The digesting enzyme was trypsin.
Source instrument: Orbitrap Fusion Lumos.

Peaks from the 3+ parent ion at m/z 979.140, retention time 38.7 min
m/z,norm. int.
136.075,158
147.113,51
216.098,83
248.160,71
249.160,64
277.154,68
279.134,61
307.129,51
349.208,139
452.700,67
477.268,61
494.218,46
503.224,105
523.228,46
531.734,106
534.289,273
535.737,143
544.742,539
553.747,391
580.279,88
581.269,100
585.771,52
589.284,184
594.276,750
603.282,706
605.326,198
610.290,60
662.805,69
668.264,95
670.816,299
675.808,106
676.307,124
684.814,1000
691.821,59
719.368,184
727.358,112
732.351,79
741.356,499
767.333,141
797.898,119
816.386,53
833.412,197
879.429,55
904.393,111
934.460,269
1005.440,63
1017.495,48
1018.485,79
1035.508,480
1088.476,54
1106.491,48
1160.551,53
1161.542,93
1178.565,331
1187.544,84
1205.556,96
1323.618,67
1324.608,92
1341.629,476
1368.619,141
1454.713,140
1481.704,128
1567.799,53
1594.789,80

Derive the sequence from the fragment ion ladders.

In neutral form, the 3+ precursor at m/z 979.140 has a mass of 2934.398 Da.

y series, reading in from the C-terminus, initial value water plus a proton (19.018):
y1 147.113: +128.095 = K
y2 248.160: +101.047 = T
y3 349.208: +101.048 = T
y4 477.268: +128.060 = Q
y5 534.289: +57.021 = G
y6 605.326: +71.037 = A
y7 719.368: +114.042 = N
y8 833.412: +114.044 = N
y9 934.460: +101.048 = T
y10 1035.508: +101.048 = T
y11 1178.565: +143.057 = E(+14.02)
y12 1341.629: +163.064 = Y
y13 1454.713: +113.084 = L/I
y14 1567.799: +113.086 = L/I
The gap from the last y ion to the whole peptide (MH+) is 1367.61, which corresponds to unidentified residues

b ions, from the N-terminus, starting at a proton (1.007):
b2 216.098: +215.091 = a gap, perhaps N + T, or Q + S
b? 668.264: +452.166 = unidentified residues
b? 767.333: +99.069 = V
b? 904.393: +137.060 = H
b? 1005.440: +101.047 = T
b? 1106.491: +101.051 = T
b? 1205.556: +99.065 = V
b? 1368.619: +163.063 = Y
b? 1481.704: +113.085 = L/I
b? 1594.789: +113.085 = L/I

Sequence with mass gaps: [gap 215.091][gap 452.166]VHTTVYLLYE(me)TTNNAGQTTK. I and L are not distinguished.

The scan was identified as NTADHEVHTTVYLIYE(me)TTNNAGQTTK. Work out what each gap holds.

NT accounts for the 215.091 gap (calc. 215.091).
ADHE accounts for the 452.166 gap (calc. 452.166).
Total: 2934.400 Da calculated, 2934.398 Da from the precursor.

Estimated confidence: 0.90
Peak labels:
- 136.08: immonium Y
- 147.11: y1
- 216.10: b2
- 248.16: y2
- 249.16: int YL-CO
- 277.15: int YL
- 279.13: int YE(me)-CO
- 307.13: int YE(me)
- 349.21: y3
- 452.70: b8++
- 477.27: y4
- 494.22: b9-H2O++
- 503.22: b9++
- 534.29: y5
- 544.74: b10-H2O++
- 553.75: b10++
- 581.27: y11-NH3++
- 594.28: b11-H2O++
- 603.28: b11++
- 605.33: y6
- 662.81: y12-NH3++
- 668.26: b6
- 675.81: b12-H2O++
- 676.31: b12-NH3++
- 684.81: b12++
- 719.37: y7
- 732.35: b13-H2O++
- 741.36: b13++
- 767.33: b7
- 797.90: b14++
- 816.39: y8-NH3
- 833.41: y8
- 879.43: b15++
- 904.39: b8
- 934.46: y9
- 1005.44: b9
- 1017.50: y10-H2O
- 1018.49: y10-NH3
- 1035.51: y10
- 1088.48: b10-H2O
- 1106.49: b10
- 1160.55: y11-H2O
- 1161.54: y11-NH3
- 1178.57: y11
- 1187.54: b11-H2O
- 1205.56: b11
- 1323.62: y12-H2O
- 1324.61: y12-NH3
- 1341.63: y12
- 1368.62: b12
- 1454.71: y13
- 1481.70: b13
- 1567.80: y14
- 1594.79: b14